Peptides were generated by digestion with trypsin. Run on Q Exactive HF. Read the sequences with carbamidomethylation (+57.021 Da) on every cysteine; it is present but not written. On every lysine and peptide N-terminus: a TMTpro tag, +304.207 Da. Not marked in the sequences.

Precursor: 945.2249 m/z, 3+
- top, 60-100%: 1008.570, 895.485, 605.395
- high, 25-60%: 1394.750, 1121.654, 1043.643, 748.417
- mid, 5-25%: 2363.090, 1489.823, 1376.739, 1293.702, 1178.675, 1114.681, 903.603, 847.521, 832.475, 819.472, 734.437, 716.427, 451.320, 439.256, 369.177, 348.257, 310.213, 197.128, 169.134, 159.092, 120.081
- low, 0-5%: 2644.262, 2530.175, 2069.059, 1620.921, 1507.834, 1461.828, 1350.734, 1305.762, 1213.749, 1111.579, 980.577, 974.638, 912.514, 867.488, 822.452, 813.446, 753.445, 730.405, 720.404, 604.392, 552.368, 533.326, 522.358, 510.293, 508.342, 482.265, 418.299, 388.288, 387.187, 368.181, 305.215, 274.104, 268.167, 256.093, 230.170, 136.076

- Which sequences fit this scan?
  IDSQFLIGDTLLVAPVLEPGK
Chance of being right: 99%

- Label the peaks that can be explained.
  451.320 y1 +K; 508.342 y2 +G; 605.395 y3 +P; 734.437 y4 +E; 847.521 y5 +L; 1043.643 y7 +PV; 1114.681 y8 +A; 1213.749 y9 +V; 418.299 b1 +I; 533.326 b2 +D; 748.417 b4 +SQ; 895.485 b5 +F; 1008.570 b6 +L; 1121.654 b7 +I; 1178.675 b8 +G; 1293.702 b9 +D; 1394.750 b10 +T; 1507.834 b11 +L; 1620.921 b12 +L; 716.427 y4-18; 730.405 b4-18; 1376.739 b10-18; 1489.823 b11-18; 867.488 a5; 980.577 a6; 169.134 internal PV-28; 197.128 internal PV; 256.093 internal GDT-18; 268.167 internal VAP; 274.104 internal GDT; 310.213 internal PVL; 387.187 internal IGDT; 439.256 internal PVLE; 120.081 imm. F; 305.215 whole tag

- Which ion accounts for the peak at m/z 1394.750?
  The ion observed at m/z 1394.750 is b10. It represents the first 10 residues (IDSQFLIGDT), charge 1+.

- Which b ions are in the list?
  b1, b2, b4, b5, b6, b7, b8, b9, b10, b11 and b12.

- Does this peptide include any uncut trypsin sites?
  There are none.

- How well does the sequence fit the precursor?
  From the calculated m/z, 945.2239, an error of +1.1 ppm follows.